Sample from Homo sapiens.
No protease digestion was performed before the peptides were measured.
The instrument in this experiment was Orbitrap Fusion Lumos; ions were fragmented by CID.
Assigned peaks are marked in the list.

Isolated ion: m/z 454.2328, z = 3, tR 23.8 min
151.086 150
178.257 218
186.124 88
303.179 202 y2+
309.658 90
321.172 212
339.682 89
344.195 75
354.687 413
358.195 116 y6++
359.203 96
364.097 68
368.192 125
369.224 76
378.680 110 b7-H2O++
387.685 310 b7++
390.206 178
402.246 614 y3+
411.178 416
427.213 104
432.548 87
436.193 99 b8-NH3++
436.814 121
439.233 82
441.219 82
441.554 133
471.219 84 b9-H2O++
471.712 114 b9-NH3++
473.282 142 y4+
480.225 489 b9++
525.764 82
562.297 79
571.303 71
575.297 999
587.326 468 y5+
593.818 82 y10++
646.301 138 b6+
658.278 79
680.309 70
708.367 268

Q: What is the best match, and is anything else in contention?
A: SSKDEVQNAVQR (0.99)

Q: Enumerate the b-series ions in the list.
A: b6, b7 and b9.

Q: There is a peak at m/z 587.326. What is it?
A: The peak at m/z 587.326 is the ion y5+, which here means the last 5 residues (NAVQR), charge 1+.

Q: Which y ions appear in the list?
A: y2, y3, y4, y5, y6 and y10.

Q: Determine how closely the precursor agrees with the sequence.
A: Taking 454.2320 as the calculated m/z, the error equals +1.7 ppm.